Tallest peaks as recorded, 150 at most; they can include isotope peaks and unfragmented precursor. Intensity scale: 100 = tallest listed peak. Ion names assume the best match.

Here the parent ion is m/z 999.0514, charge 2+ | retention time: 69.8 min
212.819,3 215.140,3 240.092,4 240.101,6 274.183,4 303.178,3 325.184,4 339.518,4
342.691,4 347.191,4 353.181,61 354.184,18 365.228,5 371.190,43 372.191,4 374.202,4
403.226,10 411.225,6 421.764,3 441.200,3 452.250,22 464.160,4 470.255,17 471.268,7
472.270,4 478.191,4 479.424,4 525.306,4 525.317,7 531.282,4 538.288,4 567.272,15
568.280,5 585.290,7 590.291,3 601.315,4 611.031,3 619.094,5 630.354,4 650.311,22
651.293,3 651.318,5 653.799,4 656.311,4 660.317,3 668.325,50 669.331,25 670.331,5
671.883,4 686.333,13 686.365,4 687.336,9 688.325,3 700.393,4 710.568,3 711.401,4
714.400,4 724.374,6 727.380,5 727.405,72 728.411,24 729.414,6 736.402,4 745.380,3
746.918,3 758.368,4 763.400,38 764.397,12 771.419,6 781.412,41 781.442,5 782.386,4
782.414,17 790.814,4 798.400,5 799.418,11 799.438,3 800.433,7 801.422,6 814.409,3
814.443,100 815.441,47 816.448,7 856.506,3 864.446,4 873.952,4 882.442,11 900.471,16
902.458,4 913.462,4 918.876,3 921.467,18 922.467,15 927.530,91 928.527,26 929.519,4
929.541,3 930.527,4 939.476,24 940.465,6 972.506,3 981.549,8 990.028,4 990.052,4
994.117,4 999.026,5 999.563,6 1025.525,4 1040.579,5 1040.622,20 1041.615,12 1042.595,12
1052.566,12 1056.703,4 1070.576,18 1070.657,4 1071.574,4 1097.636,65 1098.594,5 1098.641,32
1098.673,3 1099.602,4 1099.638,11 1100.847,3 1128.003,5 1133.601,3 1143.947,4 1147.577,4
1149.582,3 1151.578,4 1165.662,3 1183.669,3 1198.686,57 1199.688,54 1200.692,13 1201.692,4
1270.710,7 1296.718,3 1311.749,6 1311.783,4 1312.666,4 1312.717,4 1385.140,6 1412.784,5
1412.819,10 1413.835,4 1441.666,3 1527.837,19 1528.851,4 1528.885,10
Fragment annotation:
274.183: y2
403.226: y3
531.282: y4
630.354: y5
727.405: y6
814.443: y7
927.530: y8
1040.622: y9
1097.636: y10
1198.686: y11
1311.749: y12
1412.819: y13
1527.837: y14
371.190: b3
470.255: b4
585.290: b5
686.333: b6
799.418: b7
900.471: b8
1070.576: b10
1183.669: b11
1270.710: b12
240.101: b2-18
353.181: b3-18
452.250: b4-18
567.272: b5-18
668.325: b6-18
781.412: b7-18
882.442: b8-18
939.476: b9-18
1052.566: b10-18
1165.662: b11-18
990.052: prec-18(2+)
215.140: internal-TL
325.184: internal-PVQ
354.184: b3-18 iso1
372.191: b3 iso1
568.280: b5-18 iso1
669.331: b6-18 iso1
670.331: b6-18 iso2
687.336: b6 iso1
728.411: y6 iso1
729.414: y6 iso2
782.414: b7-18 iso1
815.441: y7 iso1
816.448: y7 iso2
928.527: y8 iso1
1071.574: b10 iso1
1098.641: y10 iso1
1099.638: y10 iso2
1199.688: y11 iso1
1200.692: y11 iso2
1201.692: y11 iso3
1528.851: y14 iso1
Sequence: [+57.0215]-EALVDTLTGILSPVQEVR (65%)
Observed mass: 1996.088 Da

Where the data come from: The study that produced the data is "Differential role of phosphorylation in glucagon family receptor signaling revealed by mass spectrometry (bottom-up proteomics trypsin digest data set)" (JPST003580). The sample comes from Homo sapiens. Proteolysis: trypsin.